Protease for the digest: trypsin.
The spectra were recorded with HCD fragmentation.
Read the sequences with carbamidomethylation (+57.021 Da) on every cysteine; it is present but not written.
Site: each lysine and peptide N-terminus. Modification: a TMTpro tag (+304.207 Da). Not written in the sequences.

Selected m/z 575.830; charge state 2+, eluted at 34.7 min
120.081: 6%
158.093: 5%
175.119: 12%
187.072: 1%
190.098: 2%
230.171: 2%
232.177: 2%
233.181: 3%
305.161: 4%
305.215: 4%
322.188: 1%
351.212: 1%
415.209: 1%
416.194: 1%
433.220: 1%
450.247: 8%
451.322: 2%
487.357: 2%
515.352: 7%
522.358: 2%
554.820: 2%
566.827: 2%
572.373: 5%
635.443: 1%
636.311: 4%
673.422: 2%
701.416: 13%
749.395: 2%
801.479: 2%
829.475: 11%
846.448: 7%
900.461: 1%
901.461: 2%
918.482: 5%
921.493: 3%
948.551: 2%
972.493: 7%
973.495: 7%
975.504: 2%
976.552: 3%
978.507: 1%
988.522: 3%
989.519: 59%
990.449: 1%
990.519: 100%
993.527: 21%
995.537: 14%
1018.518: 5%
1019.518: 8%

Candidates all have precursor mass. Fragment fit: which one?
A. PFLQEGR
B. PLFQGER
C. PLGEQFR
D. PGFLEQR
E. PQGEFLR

Best fit: C
Matched b and y ions per candidate: 3 for A, 5 for B, 10 for C, 3 for D and 3 for E.

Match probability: 99%
Peak annotations:
120.081	imm. F
158.093	y1-NH3
175.119	y1
305.161	y2-NH3
305.215	whole tag
322.188	y2
433.220	y3-NH3
450.247	y3
487.357	a2
515.352	b2
566.827	parent-H2O^2
572.373	b3
636.311	y5
673.422	a4
701.416	b4
749.395	y6
801.479	a5
829.475	b5
948.551	a6
976.552	b6